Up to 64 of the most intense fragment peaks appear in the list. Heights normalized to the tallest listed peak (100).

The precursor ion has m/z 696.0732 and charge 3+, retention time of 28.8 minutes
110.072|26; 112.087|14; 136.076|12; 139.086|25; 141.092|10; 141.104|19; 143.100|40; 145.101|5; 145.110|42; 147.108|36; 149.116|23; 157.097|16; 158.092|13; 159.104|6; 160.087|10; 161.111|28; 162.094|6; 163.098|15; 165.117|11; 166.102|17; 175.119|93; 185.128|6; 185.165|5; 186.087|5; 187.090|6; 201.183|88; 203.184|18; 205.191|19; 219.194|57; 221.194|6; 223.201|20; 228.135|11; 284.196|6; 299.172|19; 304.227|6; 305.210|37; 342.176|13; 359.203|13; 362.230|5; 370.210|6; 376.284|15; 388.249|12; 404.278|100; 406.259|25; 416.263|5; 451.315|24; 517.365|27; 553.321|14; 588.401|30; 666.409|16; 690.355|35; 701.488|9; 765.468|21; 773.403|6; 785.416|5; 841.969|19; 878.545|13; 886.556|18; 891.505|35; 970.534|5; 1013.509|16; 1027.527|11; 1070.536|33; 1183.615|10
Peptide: [iTRAQ8plex]-VLALNAIGPSRPSFPSR, 0.99
Modifications: an iTRAQ 8-plex tag on the N-terminus | Calculated mass: 2085.2002 Da | Mass error: -1.1 ppm | Share of listed intensity explained: 40% | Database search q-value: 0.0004
Annotation:
ion	m/z
Imm-R-NH3	112.087
y1-NH3	158.092
y1	175.119
internal ALN	299.172
whole tag	305.210
y3-NH3	342.176
y3	359.203
internal ALNA	370.210
a1	376.284
b1	404.278
b2	517.365
b3	588.401
y6	690.355
b4	701.488
y15 2+	785.416
y16 2+	841.969
b6	886.556
y9-NH3	1013.509
y10-NH3	1070.536
y11-NH3	1183.615

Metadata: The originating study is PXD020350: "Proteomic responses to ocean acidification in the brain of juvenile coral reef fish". Organism: Acanthochromis polyacanthus. Conditions of this sample: material: whole brain; time: juvenile, 5 weeks old; extract: protein, tryptic peptides, SCX fractionated; mixed channels: control and elevated CO2 (short-term, long-term, inter-generational) for sensitive and tolerant parental phenotypes. Cleavage enzyme: trypsin. Acquired on Q Exactive HF.